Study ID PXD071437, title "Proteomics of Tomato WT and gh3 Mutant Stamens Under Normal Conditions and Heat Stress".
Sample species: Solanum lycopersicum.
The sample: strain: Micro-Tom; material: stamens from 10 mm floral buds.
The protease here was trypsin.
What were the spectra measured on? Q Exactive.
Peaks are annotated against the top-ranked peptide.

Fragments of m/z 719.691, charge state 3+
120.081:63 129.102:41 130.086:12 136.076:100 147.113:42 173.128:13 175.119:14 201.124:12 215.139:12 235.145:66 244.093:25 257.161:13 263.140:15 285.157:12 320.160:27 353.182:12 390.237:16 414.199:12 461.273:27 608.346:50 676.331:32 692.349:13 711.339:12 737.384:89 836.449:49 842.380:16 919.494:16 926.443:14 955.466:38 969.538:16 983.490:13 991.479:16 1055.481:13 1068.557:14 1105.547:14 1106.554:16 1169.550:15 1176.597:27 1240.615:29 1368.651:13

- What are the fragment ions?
  147.113 y1, 390.237 y4, 461.273 y5, 608.346 y6, 737.384 y7, 836.449 y8, 983.490 y9, 1169.550 y11, 1368.651 y13, 263.140 b2, 320.160 b3, 676.331 b6, 129.102 y1-18, 130.086 y1-17, 919.494 y9-64, 1105.547 y11-64, 1176.597 y12-64, 235.145 a2, 244.093 int. NE, 285.157 int. GLN, 414.199 int. GLNE, 120.081 immonium F, 136.076 immonium Y, 1106.554 y11-64 13C

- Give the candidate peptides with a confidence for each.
  VYGLNEIQAGEM(ox)VEFASGVK
Conf.: firm, 99%

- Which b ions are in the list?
  b2, b3 and b6.

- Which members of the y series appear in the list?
  y1, y4, y5, y6, y7, y8, y9, y11 and y13.

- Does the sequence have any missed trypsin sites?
  No site was missed.

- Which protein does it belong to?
  ATP synthase subunit alpha (atp1, A0A290WKX1), residues 43 to 62 (shared; other genes: 1).